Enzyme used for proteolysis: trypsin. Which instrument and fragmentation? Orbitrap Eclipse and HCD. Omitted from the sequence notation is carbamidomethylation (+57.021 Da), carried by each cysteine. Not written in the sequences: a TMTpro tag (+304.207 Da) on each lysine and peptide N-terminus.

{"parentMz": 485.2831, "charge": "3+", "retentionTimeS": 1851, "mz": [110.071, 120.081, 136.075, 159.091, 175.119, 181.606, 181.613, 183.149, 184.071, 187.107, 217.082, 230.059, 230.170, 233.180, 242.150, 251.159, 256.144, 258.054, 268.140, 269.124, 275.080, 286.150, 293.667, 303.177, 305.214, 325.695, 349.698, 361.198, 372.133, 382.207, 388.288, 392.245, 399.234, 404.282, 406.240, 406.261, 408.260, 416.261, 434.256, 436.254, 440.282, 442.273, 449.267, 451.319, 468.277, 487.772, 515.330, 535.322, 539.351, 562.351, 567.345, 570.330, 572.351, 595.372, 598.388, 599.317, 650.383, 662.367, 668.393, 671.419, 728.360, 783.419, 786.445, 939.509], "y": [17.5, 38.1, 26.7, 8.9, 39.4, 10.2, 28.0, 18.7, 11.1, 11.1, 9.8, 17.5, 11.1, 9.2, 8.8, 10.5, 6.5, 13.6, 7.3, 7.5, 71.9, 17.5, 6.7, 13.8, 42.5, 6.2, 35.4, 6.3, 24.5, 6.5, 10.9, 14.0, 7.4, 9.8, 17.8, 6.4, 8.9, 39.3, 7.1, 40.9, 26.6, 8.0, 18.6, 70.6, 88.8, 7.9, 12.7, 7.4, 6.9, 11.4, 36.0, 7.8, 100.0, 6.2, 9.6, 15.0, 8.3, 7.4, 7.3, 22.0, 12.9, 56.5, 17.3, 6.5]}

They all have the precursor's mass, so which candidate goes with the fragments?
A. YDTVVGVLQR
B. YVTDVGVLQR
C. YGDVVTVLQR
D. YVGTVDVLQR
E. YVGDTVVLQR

B, namely YVTDVGVLQR. A count of matched b and y ions gives 9 for A, 12 for B, 6 for C, 7 for D and 7 for E.

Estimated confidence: 0.99
Matched peaks:
| m/z | ion |
|---|---|
| 136.08 | imm. Y |
| 175.12 | y1 |
| 217.08 | internal TD |
| 242.15 | internal LQ |
| 286.15 | y2-NH3 |
| 303.18 | y2 |
| 305.21 | intact tag |
| 399.23 | y3-NH3 |
| 416.26 | y3 |
| 440.28 | a1 |
| 468.28 | b1 |
| 515.33 | y4 |
| 539.35 | a2 |
| 567.35 | b2 |
| 572.35 | y5 |
| 650.38 | b3-H2O |
| 668.39 | b3 |
| 671.42 | y6 |
| 783.42 | b4 |
| 786.45 | y7 |
| 939.51 | b6 |